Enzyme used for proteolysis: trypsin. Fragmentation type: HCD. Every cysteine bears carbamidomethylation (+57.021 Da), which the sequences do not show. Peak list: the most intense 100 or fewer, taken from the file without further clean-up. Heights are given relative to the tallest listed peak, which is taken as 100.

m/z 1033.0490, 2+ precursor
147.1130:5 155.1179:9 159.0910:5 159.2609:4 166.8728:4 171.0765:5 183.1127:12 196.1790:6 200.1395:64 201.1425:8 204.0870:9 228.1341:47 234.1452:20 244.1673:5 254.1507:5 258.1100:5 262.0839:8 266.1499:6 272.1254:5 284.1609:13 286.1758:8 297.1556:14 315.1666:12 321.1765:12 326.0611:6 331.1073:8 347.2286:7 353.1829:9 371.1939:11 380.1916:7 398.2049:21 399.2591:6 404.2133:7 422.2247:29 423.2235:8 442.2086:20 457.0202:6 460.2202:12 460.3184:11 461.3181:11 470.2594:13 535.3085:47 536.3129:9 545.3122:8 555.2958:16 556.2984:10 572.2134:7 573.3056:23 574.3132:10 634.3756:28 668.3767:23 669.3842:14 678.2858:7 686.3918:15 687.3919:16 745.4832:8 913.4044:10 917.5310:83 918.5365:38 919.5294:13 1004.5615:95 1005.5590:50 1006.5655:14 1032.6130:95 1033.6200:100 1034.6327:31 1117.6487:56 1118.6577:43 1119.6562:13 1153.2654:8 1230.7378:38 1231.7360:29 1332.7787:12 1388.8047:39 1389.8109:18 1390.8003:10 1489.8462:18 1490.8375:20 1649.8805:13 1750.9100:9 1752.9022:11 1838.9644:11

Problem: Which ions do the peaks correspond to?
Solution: 147.1130 = y(1) +K, 234.1452 = y(2) +S, 321.1765 = y(3) +S, 422.2247 = y(4) +T, 535.3085 = y(5) +L, 634.3756 = y(6) +V, 917.5310 = y(9) +PSV, 1004.5615 = y(10) +S, 1117.6487 = y(11) +L, 1230.7378 = y(12) +L, 1388.8047 = y(14) +GT, 1489.8462 = y(15) +T, 1649.8805 = y(16) +C, 228.1341 = b(2) +NI, 315.1666 = b(3) +S, 404.2133 = y(4)-H2O, 686.3918 = y(14)-NH3 2+, 297.1556 = b(3)-H2O, 398.2049 = b(4)-H2O, 200.1395 = a(2), 262.0839 = int TC, 266.1499 = int PSV-H2O, 272.1254 = int SPS, 284.1609 = int PSV, 286.1758 = int SVV, 371.1939 = int SPSV, 399.2591 = int SVVL, 201.1425 = a(2) isotope, 536.3129 = y(5) isotope, 918.5365 = y(9) isotope, 1005.5590 = y(10) isotope, 1006.5655 = y(10) 2nd isotope, 1118.6577 = y(11) isotope, 1119.6562 = y(11) 2nd isotope, 1231.7360 = y(12) isotope, 1389.8109 = y(14) isotope, 1490.8375 = y(15) isotope

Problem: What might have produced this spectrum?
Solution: NISTCTGTLLSPSVVLTSSK
Certainty: 0.99

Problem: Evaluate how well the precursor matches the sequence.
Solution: The error is +3.0 ppm, given a calculated m/z of 1033.0459.

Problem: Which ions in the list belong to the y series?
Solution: y1, y2, y3, y4, y5, y6, y9, y10, y11, y12, y14, y15 and y16.

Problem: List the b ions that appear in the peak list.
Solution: b2 and b3.